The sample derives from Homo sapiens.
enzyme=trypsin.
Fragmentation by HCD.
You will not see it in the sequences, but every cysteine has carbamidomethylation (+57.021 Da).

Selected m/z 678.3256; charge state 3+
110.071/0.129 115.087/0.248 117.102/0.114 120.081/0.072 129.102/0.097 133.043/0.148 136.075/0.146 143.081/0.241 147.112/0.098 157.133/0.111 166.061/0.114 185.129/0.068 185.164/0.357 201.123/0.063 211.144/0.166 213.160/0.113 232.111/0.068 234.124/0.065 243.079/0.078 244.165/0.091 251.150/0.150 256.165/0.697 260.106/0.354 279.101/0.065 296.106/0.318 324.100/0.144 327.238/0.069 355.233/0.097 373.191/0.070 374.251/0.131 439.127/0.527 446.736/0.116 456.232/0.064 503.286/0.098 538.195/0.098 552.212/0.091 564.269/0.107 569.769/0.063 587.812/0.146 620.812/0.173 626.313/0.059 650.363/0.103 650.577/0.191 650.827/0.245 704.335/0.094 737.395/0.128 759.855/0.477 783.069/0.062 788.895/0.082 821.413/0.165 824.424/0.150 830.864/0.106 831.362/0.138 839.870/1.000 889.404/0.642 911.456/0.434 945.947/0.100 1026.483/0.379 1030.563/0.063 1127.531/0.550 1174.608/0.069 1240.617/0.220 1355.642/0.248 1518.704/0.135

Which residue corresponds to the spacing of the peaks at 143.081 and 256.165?
The two peaks differ by 113.084; this matches leucine or isoleucine (L/I), residue mass 113.084.

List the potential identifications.
AAIVCYDLTDSSSFERAK
Confidence in the match: very strong

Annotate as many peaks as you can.
839.870 is y14^2 | 256.165 is b3 | 889.404 is y15^2 | 1127.531 is y10 | 439.127 is internal CYD | 759.855 is y13^2 | 911.456 is y8 | 1026.483 is y9 | 185.164 is internal IV-CO | 260.106 is internal VC | 296.106 is internal CY-CO | 115.087 is a2 | 1355.642 is y12 | 143.081 is b2 | 1240.617 is y11 | 620.812 is y11^2 | 824.424 is y7 | 133.043 is imm C(cam) | 136.075 is imm Y | 324.100 is internal CY | 831.362 is y14-NH3^2 | 1518.704 is y13 | 374.251 is y3 | 737.395 is y6 | 213.160 is internal IV | 157.133 is internal AI-CO | 564.269 is y10^2 | 830.864 is y14-H2O^2 | 650.363 is y5 | 945.947 is y16^2 | 147.112 is y1 | 538.195 is internal VCYD | 355.233 is b4 | 129.102 is y1-H2O | 552.212 is internal CYDL | 120.081 is imm F | 373.191 is internal IVC | 327.238 is a4 | 232.111 is internal VC-CO | 185.129 is internal AI | 456.232 is y8^2 | 201.123 is y2-NH3

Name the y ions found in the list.
y1, y3, y5, y6, y7, y8, y9, y10, y11, y12, y13, y14, y15 and y16.

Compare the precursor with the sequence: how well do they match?
Calculated m/z: 678.3263; error: -1.1 ppm.

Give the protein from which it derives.
Ras-related protein Rab-24 (RAB24, Q969Q5), residues 83 to 100.

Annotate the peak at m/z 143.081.
The peak at m/z 143.081 is assigned to b2, which represents the first 2 residues (AA), charge 1+.